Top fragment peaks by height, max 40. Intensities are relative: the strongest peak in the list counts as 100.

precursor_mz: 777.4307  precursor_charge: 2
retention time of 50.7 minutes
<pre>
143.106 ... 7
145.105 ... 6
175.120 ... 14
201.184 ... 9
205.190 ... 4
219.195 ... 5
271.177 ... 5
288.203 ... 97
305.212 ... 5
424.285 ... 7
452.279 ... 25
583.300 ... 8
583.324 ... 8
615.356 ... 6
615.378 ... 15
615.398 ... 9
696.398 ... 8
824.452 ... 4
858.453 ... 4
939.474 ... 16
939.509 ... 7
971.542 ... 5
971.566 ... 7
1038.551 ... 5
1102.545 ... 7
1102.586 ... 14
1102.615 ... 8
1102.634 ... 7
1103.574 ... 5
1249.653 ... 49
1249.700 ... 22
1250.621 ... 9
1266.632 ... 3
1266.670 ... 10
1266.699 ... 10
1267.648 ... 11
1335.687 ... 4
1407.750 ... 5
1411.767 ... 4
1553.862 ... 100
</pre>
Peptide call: [iTRAQ8plex]-FMLQDVLDLR
How sure: very likely, 90%
Next best: [iTRAQ8plex]-FMLQDVIDLR - long shot, 5%
Precursor error: -7.8 ppm | Backbone bonds with an ion: 8 of 9
Fragment assignments (best match): prec (1553.862) | y2 (288.203) | b8-NH3 (1249.653) | b1 (452.279) | b5 (939.474) | y5 (615.378) | y9 (1102.586) | y1 (175.120) | b8 (1266.670) | b2 (583.324) | b3 (696.398) | a1 (424.285) | y2-NH3 (271.177) | intact tag (305.212) | y8 (971.542) | b6 (1038.551) | y7 (858.453) | b4 (824.452)

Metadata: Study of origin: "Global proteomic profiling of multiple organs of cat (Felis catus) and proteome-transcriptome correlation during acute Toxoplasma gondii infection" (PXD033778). Derived from Felis catus. Conditions of this sample: time: 7 days post-infection. The proteins were cleaved with trypsin. The instrument in this experiment was TripleTOF 5600.